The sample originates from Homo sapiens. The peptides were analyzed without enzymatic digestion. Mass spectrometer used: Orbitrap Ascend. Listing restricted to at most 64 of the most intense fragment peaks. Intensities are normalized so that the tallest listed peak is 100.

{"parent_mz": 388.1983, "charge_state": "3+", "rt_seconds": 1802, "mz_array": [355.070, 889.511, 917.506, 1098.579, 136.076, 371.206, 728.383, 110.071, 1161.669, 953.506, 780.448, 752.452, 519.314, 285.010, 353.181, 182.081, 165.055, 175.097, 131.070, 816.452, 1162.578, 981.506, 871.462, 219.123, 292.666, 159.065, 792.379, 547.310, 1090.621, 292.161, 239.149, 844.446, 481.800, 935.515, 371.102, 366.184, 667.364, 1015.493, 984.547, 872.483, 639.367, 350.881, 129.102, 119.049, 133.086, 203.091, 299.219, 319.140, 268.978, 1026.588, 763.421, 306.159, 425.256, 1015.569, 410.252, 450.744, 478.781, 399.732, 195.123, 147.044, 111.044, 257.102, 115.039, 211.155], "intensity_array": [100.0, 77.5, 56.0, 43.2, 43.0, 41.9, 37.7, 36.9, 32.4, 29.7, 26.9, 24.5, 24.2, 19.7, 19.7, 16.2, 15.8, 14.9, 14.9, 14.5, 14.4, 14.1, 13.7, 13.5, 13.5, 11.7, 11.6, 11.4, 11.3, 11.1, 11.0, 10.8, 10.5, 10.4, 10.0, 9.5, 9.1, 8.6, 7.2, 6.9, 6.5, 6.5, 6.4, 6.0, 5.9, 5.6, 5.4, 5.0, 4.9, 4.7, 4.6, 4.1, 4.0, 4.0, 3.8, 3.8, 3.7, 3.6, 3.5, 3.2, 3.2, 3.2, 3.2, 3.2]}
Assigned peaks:
- 110.071: immonium H
- 136.076: immonium Y
- 182.081: y1
- 239.149: b2-17
- 292.666: b5^2+
- 319.140: y2
- 366.184: b6^2+
- 371.206: b3
- 667.364: b6-64
- 728.383: y6-64
- 780.448: b7-64
- 792.379: y6
- 816.452: a7
- 844.446: b7
- 917.506: b8-64
- 953.506: a8
- 981.506: b8
- 1162.578: p
Proposed sequence: RVDGRM(+15.99)LHY
How sure: 99%
PTMs: oxidation on M6
Calculated monoisotopic mass: 1161.5713 Da
Precursor mass error: +1.5 ppm
Matched intensity: 39%
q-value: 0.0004
Protein match: Liprin-beta-1 (PPFIBP1, Q86W92)
Protein positions: 744-752
Species: Homo sapiens
Neutral mass: 1161.573 Da
Order taken from the database: R1-D3, G4-R5